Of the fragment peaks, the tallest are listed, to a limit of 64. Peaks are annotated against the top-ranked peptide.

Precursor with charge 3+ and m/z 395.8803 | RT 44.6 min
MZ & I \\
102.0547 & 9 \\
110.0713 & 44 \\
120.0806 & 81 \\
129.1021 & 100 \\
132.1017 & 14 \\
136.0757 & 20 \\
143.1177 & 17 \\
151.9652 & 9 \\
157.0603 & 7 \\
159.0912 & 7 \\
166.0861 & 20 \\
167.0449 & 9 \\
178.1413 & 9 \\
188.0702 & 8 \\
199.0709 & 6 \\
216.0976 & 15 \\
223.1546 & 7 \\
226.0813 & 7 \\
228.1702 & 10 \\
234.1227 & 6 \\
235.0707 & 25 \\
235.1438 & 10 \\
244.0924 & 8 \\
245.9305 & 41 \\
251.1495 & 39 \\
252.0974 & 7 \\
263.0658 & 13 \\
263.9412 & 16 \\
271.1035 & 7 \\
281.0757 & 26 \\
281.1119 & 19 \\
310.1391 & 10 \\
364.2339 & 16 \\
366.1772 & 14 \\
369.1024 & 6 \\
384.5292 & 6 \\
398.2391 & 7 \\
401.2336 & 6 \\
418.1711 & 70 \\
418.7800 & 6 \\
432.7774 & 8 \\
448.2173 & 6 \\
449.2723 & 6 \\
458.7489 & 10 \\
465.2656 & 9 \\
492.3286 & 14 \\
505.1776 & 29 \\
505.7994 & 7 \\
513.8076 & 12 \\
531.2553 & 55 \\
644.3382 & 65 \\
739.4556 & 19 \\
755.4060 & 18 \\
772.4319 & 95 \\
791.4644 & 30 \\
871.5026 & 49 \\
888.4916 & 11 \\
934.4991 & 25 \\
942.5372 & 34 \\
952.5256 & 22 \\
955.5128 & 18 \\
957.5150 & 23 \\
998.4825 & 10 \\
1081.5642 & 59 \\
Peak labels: 102.0547 [immonium E], 110.0713 [immonium H], 120.0806 [immonium F], 166.0861 [y1], 216.0976 [a2], 223.1546 [internal-IH-28], 226.0813 [b2-18], 228.1702 [internal-VK], 244.0924 [b2], 251.1495 [internal-IH], 281.1119 [y2], 364.2339 [internal-IIH], 366.1772 [internal-IHD], 418.1711 [y3], 492.3286 [internal-KIIH], 531.2553 [y4], 644.3382 [y5], 755.4060 [y6-17], 772.4319 [y6], 871.5026 [y7], 888.4916 [b8-17], 942.5372 [y8]
Peptide: NEAVKIIHDF (prob. 0.99)
Formula: C54H84N14O16
Theoretical neutral mass: 1184.6190 Da
Error: +0.1 ppm
Matched intensity: 50%
Cleavages seen: 8 of 9
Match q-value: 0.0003
Protein match: Replication protein A 14 kDa subunit (RPA3, P35244)
Position in protein: 100-109
Species: Homo sapiens
Measured neutral mass: 1184.619 Da

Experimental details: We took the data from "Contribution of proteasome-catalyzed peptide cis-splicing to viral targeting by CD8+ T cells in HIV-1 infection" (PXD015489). Species of origin: Homo sapiens. Conditions of this sample: strain: C8166; material: T cell line cells; treatment: uninfected; extract: HLA class I-bound peptides (W6/32 immunoprecipitation). Undigested sample; no protease applied. The mass spectrometer was Orbitrap Fusion Lumos.